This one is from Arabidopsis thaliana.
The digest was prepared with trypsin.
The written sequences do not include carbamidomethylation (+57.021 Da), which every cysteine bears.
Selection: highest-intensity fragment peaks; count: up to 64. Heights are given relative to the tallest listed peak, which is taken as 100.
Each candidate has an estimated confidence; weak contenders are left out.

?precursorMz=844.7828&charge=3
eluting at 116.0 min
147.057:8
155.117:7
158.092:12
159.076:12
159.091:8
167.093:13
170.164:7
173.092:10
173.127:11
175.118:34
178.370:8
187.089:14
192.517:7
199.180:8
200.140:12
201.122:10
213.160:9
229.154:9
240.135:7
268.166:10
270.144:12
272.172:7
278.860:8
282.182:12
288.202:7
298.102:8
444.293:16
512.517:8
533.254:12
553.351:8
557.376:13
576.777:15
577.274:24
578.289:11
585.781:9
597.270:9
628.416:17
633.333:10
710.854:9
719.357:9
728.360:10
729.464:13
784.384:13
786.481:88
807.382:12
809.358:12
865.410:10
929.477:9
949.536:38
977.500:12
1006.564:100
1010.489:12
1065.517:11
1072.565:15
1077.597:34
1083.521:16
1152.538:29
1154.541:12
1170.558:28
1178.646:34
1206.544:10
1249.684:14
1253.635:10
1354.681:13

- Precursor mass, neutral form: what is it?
  2531.327 Da, obtained as 3 × (m/z − 1.00728).

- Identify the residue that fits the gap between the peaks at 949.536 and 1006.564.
  Subtraction gives 57.028, which matches the residue mass of glycine (G) (57.021).

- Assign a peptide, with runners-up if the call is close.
  LSVLTHCNTGSLATAGYGTALGVIR
Probability: 0.99
Next best: none found

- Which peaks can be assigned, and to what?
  [(158.092, "y1-NH3"), (159.076, "int. TG"), (173.092, "int. AT"), (173.127, "a2"), (175.118, "y1"), (201.122, "b2"), (213.160, "int. VL"), (282.182, "b3-H2O"), (288.202, "y2"), (444.293, "y4"), (533.254, "b10-H2O²⁺"), (557.376, "y5"), (576.777, "b11-H2O²⁺"), (577.274, "b11-NH3²⁺"), (585.781, "b11²⁺"), (628.416, "y6"), (719.357, "b14-H2O²⁺"), (728.360, "b14²⁺"), (729.464, "y7"), (786.481, "y8"), (865.410, "b17-NH3²⁺"), (949.536, "y9"), (1006.564, "y10"), (1065.517, "b10-H2O"), (1077.597, "y11"), (1083.521, "b10"), (1152.538, "b11-H2O"), (1170.558, "b11"), (1178.646, "y12"), (1249.684, "y13"), (1354.681, "b13")]

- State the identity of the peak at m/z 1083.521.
  The peak at m/z 1083.521 comes from b10, that is, the first 10 residues (LSVLTHCNTG), charge 1+.